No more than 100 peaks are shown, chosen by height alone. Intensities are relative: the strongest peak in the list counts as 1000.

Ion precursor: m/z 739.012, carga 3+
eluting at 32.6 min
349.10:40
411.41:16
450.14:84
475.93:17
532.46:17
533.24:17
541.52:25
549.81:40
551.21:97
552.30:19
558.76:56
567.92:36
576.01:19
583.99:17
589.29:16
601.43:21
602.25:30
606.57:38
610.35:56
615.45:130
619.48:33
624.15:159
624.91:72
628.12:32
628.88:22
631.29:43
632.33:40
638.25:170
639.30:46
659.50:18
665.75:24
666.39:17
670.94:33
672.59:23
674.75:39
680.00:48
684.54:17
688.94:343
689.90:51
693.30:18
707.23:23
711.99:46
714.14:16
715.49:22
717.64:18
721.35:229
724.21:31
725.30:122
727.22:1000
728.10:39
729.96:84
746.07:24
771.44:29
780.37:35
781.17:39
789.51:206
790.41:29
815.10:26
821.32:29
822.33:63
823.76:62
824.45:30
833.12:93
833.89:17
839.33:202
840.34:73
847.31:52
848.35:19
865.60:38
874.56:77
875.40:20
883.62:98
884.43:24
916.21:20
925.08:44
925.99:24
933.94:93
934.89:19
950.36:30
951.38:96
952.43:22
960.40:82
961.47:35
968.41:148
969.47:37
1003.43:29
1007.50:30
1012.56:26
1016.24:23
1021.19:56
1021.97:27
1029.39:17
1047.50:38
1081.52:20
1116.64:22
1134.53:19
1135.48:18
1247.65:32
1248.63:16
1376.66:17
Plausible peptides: {"IAEM(+15.99)KEEISSLENSSTTC(+71.04)R": "99%"}
Molecular formula: C88H151N25O37S2
Calculated monoisotopic mass: 2214.0144 Da
Intensity explained: 46%
Bonds covered: 12 of 18
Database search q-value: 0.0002
Residues the ladder does not order: I1-K5, C18-R19
Peak assignments: 688.94 = b12++, 789.51 = b14++, 839.33 = y7, 638.25 = y5, 624.15 = b11++, 968.41 = y8, 615.45 = b11-H2O++, 725.30 = y6, 883.62 = b16++, 551.21 = y4, 951.38 = y16++ or y8-NH3, 833.12 = b15++, 933.94 = b17++, 450.14 = y3, 960.40 = b8, 840.34 = y7 isotope, 822.33 = y7-NH3, 847.31 = b7, 639.30 = y5 isotope, 349.10 = y2, 1047.50 = b9, 969.47 = y8 isotope, 567.92 = b10++, 961.47 = b8 isotope, 1247.65 = b11, 950.36 = y8-H2O, 821.32 = y7-H2O, 707.23 = y6-H2O, 1134.53 = b10, 848.35 = b7 isotope, 552.30 = y4 isotope, 1376.66 = b12, 1248.63 = b11 isotope, 589.29 = b5

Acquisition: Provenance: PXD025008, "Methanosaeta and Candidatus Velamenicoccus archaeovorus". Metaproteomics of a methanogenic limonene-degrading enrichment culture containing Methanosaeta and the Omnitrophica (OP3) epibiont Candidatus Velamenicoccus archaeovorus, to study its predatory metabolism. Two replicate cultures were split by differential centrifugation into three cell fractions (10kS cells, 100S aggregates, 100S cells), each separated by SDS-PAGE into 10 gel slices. Sample details: run type: fraction series; organism: Methanosaeta and Candidatus Velamenicoccus archaeovorus (enrichment culture); material: cells; medium: methanogenic medium with limonene as carbon source; extract: 10 000 S pellet (10kS cells); fraction: gel slice 02. For digestion, trypsin was used. The instrument was LTQ Orbitrap Velos, and the fragmentation method was CID. Expect fragment mass errors of up to 0.5 m/z.